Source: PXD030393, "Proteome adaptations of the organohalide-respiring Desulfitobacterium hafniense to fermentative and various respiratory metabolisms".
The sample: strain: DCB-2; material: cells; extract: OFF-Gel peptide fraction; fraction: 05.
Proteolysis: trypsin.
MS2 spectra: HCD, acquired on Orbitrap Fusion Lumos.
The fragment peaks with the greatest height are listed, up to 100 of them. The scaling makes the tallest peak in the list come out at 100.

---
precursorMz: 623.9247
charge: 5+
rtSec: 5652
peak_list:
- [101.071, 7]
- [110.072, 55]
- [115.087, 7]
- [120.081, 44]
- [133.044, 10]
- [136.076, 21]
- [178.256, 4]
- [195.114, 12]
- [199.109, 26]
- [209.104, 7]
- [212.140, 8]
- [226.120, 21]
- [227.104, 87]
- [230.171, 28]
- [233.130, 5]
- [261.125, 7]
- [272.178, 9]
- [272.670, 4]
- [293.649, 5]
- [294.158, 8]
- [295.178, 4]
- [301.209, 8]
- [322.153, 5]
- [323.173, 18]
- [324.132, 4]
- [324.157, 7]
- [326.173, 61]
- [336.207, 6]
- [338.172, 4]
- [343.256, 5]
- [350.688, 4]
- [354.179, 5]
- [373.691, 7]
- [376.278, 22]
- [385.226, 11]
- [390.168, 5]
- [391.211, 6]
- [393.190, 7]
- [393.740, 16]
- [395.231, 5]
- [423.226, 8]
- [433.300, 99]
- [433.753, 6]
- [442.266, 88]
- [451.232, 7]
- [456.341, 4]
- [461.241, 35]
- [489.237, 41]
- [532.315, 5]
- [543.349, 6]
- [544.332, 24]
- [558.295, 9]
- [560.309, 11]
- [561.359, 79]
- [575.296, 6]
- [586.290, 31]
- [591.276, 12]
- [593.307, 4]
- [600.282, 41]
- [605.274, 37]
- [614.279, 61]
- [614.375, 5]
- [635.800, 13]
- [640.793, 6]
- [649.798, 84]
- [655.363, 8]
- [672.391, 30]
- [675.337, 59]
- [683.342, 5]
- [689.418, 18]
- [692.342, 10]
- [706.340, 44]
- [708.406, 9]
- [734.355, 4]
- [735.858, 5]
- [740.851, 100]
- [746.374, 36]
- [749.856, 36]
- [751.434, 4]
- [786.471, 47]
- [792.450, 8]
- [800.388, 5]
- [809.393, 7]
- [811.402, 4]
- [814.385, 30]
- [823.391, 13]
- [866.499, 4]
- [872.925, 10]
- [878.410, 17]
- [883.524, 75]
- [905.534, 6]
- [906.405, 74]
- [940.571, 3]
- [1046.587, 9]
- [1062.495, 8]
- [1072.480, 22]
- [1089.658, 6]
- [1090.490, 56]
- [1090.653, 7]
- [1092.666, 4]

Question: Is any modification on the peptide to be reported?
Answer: Yes - a TMT 6/10/11-plex tag on the N-terminus, carbamidomethylation on C2, carbamidomethylation on C6 and a TMT 6/10/11-plex tag on K24.

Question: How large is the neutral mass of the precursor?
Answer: 3114.587 Da, where the mass equals 5 times (m/z − 1.00728).

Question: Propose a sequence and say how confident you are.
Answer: [TMT6plex]-AC[Carbamidomethyl]VDAC[Carbamidomethyl]PSHAISFVPEVYPPQQGK[TMT6plex]
Confidence in the match: confident, 99%
Next best: none in contention

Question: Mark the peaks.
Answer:
- 376.28: y1 +K[TMT6plex]
- 433.30: y2 +G
- 561.36: y3 +Q
- 689.42: y4 +Q
- 786.47: y5 +P
- 393.74: y5^2+
- 883.52: y6 +P
- 442.27: y6^2+
- 1046.59: y7 +Y
- 301.21: b1 +[TMT6plex]-A
- 461.24: b2 +C[Carbamidomethyl]
- 560.31: b3 +V
- 675.34: b4 +D
- 746.37: b5 +A
- 906.41: b6 +C[Carbamidomethyl]
- 1090.49: b8 +PS
- 614.28: b9^2+ +H
- 649.80: b10^2+ +A
- 706.34: b11^2+ +I
- 749.86: b12^2+ +S
- 823.39: b13^2+ +F
- 872.93: b14^2+ +V
- 543.35: y3-18
- 544.33: y3-17
- 272.67: y3-17^2+
- 672.39: y4-17
- 385.23: y5-17^2+
- 866.50: y6-17
- 433.75: y6-17^2+
- 1072.48: b8-18
- 605.27: b9-18^2+
- 640.79: b10-18^2+
- 740.85: b12-18^2+
- 814.39: b13-18^2+
- 532.32: a3
- 878.41: a6
- 1062.50: a8
- 195.11: PP internal
- 199.11: PE-28 internal
- 209.10: HA internal
- 226.12: PQ internal
- 227.10: PE internal
- 233.13: YP-28 internal
- 261.13: YP internal
- 322.15: PSH internal
- 323.17: PPQ internal
- 326.17: VPE internal
- 354.18: PQQ internal
- 393.19: PSHA internal
- 451.23: PPQQ internal
- 489.24: PEVY internal
- 586.29: PEVYP internal
- 593.31: PSHAIS internal
- 683.34: PEVYPP internal
- 101.07: immonium Q
- 110.07: immonium H
- 120.08: immonium F
- 133.04: immonium C(cam)
- 136.08: immonium Y
- 230.17: cleaved tag

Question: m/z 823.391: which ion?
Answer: m/z 823.391 corresponds to b13^2+, i.e. the first 13 residues (ACVDACPSHAISF), charge 2+.